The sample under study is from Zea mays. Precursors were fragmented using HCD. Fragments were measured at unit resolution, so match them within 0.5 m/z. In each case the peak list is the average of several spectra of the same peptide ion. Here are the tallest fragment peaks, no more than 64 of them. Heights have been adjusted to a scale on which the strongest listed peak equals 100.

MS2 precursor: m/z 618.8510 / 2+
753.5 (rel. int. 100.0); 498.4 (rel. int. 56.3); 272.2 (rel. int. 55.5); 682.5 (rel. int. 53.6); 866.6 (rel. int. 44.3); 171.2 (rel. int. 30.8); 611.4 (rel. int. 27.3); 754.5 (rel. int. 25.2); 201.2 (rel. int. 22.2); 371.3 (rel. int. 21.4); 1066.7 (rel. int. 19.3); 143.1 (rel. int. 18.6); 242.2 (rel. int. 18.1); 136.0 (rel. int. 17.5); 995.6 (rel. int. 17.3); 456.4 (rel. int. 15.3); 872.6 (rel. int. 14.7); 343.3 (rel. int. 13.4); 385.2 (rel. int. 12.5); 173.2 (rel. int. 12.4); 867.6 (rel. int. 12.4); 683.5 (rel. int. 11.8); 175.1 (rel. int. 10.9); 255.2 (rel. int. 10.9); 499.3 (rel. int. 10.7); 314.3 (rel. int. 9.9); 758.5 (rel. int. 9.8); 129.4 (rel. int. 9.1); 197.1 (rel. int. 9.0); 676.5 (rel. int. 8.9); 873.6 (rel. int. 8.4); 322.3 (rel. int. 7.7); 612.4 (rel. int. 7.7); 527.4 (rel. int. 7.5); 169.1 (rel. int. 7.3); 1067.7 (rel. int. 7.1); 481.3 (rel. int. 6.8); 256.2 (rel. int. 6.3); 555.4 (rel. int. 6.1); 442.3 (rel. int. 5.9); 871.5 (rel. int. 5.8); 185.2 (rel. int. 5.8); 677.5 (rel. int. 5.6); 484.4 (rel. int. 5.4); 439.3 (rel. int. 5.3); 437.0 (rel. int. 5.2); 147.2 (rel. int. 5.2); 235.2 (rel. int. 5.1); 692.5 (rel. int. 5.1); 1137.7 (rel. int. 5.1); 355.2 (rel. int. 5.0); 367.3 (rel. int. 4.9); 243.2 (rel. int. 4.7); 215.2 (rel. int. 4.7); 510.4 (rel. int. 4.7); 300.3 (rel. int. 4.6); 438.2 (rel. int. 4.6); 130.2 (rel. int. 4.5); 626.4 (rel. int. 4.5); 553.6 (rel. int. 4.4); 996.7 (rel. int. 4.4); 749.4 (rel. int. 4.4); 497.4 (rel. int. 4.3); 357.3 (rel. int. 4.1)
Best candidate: VAAEIAALPEPR
Estimated probability: 0.99
Bond coverage: 10 of 11
Stretches of unproven order: P9-E10
Peak assignments: {"753.5": "y7", "498.4": "y4", "272.2": "y2", "682.5": "y6", "866.6": "y8", "171.2": "b2", "611.4": "y5", "754.5": "y7 M+1", "371.3": "b4", "1066.7": "y10", "143.1": "a2", "242.2": "b3", "995.6": "y9", "456.4": "a5", "343.3": "a4", "867.6": "y8 M+1", "683.5": "y6 M+1", "175.1": "y1", "255.2": "y2-NH3", "499.3": "y4 M+1", "612.4": "y5 M+1", "527.4": "a6", "1067.7": "y10 M+1", "481.3": "y4-NH3", "555.4": "b6", "484.4": "b5", "1137.7": "y11", "626.4": "b7", "996.7": "y9 M+1"}